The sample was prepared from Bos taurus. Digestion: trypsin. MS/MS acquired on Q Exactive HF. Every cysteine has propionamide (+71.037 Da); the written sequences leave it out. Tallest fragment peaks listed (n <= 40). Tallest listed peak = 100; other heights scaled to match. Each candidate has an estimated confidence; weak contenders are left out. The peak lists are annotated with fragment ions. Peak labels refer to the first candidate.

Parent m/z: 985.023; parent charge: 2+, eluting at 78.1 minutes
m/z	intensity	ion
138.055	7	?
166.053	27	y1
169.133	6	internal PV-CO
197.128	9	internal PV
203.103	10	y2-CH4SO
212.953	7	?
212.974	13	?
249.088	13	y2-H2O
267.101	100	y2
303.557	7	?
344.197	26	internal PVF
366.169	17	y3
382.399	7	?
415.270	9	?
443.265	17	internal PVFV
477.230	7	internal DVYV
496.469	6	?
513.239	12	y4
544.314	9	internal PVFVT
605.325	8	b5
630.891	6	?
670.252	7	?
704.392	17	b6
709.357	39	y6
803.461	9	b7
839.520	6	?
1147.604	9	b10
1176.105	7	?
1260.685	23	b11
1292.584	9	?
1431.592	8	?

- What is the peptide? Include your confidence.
  VKDVYVVTDQIPVFVTM[Oxidation] [firm, 99%]

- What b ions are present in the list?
  b5, b6, b7, b10 and b11.

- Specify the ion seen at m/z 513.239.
  m/z 513.239 is labelled y4, which refers to the last 4 residues (FVTM), charge 1+.

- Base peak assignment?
  m/z 267.101 corresponds to y2, i.e. the last 2 residues (TM), charge 1+.